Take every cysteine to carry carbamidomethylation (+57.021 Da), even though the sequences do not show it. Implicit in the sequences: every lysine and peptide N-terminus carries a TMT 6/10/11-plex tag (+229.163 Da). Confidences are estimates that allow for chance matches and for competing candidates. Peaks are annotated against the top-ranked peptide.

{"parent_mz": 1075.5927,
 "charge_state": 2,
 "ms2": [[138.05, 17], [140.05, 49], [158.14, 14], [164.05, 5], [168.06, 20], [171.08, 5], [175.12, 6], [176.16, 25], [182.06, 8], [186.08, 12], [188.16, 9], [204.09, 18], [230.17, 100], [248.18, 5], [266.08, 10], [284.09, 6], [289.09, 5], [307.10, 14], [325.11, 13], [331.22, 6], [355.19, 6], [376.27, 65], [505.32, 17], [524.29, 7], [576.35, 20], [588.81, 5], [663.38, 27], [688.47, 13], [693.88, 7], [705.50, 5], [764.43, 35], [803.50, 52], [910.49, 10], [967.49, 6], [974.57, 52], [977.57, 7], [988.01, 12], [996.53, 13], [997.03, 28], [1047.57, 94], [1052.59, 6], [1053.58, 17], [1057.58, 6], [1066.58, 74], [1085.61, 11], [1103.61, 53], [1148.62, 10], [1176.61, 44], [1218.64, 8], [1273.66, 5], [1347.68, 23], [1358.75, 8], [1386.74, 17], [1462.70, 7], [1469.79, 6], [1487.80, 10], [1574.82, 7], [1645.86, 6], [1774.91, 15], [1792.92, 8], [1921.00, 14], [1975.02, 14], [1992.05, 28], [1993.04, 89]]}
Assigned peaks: 376.27 (y1), 505.32 (y2), 576.35 (y3), 663.38 (y4), 764.43 (y5), 974.57 (y7), 1103.61 (y8), 1218.64 (y9), 1347.68 (y10), 1462.70 (y11), 910.49 (y12^2+), 331.22 (b1), 688.47 (b2), 803.50 (b3), 1047.57 (b5), 1176.61 (b6), 588.81 (b6^2+), 1273.66 (b7), 1386.74 (b8), 693.88 (b8^2+), 1487.80 (b9), 1574.82 (b10), 1645.86 (b11), 1774.91 (b12), 1085.61 (y8-H2O), 1469.79 (b9-H2O), 1148.62 (a6), 1358.75 (a8), 1066.58 (precursor-H2O^2+), 230.17 (cleaved tag)
Putative IDs:
#1 TKDEDEPITSAEK	0.99
Formula: C84[13C]12H159N18[15N]3O33 | Mass error: -0.7 ppm | Bonds covered: 12 of 12 | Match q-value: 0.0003 | Source protein: VWFA domain-containing protein (NEMVEDRAFT_v1g207953, A7S7E3) | Protein's organism: Nematostella vectensis

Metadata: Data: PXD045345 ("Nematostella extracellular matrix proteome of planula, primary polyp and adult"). Organism of origin: Nematostella vectensis. Conditions of this sample: material: decellularized mesoglea (extracellular matrix). For digestion, trypsin was used. Note that the instrument was Q Exactive.